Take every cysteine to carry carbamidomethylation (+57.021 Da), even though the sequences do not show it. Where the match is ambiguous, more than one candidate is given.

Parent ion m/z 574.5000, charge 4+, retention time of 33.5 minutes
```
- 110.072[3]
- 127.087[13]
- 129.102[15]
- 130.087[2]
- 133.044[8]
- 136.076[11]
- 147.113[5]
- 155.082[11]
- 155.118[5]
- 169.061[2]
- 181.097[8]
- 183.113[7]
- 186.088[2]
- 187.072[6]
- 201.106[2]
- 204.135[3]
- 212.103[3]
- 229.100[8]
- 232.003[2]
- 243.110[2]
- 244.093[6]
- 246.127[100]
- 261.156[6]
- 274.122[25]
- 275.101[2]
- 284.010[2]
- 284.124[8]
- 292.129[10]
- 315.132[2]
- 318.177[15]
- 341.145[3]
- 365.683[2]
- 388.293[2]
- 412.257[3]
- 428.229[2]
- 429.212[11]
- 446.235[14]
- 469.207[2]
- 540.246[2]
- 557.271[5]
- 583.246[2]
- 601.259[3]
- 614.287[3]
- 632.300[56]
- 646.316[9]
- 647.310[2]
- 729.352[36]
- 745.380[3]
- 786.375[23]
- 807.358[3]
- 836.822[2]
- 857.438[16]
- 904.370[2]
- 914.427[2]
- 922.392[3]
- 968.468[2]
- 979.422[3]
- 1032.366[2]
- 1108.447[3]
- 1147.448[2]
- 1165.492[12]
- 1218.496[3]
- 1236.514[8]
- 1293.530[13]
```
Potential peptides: {"CLPGHKEEEDGEGAGPGEQGGGK": 0.90}
Formula: C92H143N29O38S
Bond coverage: 11 of 22
Protein match: Steroid hormone receptor ERR1 (ESRRA, P11474)
Measured neutral mass: 2293.971 Da
Order not fixed by the main ion series: C1-L2, P3-E12, G17-E18
Labelled peaks:
```
- 110.072[3] (immonium H)
- 127.087[13] (int(PG-CO))
- 129.102[15] (y1-H2O)
- 130.087[2] (y1-NH3)
- 133.044[8] (a1)
- 136.076[11] (n/a)
- 147.113[5] (y1)
- 155.082[11] (int(PG))
- 155.118[5] (n/a)
- 169.061[2] (int(GE-H2O))
- 181.097[8] (n/a)
- 183.113[7] (n/a)
- 186.088[2] (int(QG))
- 187.072[6] (int(GE))
- 201.106[2] (n/a)
- 204.135[3] (y2)
- 212.103[3] (int(GPG))
- 229.100[8] (n/a)
- 232.003[2] (n/a)
- 243.110[2] (int(QGG))
- 244.093[6] (int(GEG))
- 246.127[100] (a2)
- 261.156[6] (y3)
- 274.122[25] (b2)
- 275.101[2] (n/a)
- 284.010[2] (n/a)
- 284.124[8] (int(PGE))
- 292.129[10] (n/a)
- 315.132[2] (int(GEQ))
- 318.177[15] (y4)
- 341.145[3] (int(GPGE))
- 365.683[2] (n/a)
- 388.293[2] (n/a)
- 412.257[3] (n/a)
- 428.229[2] (n/a)
- 429.212[11] (y10 2+)
- 446.235[14] (y5)
- 469.207[2] (int(PGEQG))
- 540.246[2] (n/a)
- 557.271[5] (y6-H2O)
- 583.246[2] (n/a)
- 601.259[3] (n/a)
- 614.287[3] (y7-H2O)
- 632.300[56] (y7)
- 646.316[9] (n/a)
- 647.310[2] (n/a)
- 729.352[36] (y8)
- 745.380[3] (n/a)
- 786.375[23] (y9)
- 807.358[3] (n/a)
- 836.822[2] (n/a)
- 857.438[16] (n/a)
- 904.370[2] (n/a)
- 914.427[2] (y11)
- 922.392[3] (n/a)
- 968.468[2] (n/a)
- 979.422[3] (n/a)
- 1032.366[2] (n/a)
- 1108.447[3] (n/a)
- 1147.448[2] (n/a)
- 1165.492[12] (n/a)
- 1218.496[3] (n/a)
- 1236.514[8] (n/a)
- 1293.530[13] (n/a)
```

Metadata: The sample originates from Homo sapiens. Experimental condition: strain: HEK293T; material: cells; method: Q Exactive, data-dependent MS/MS. The sample was digested using trypsin. The fragmentation method was HCD.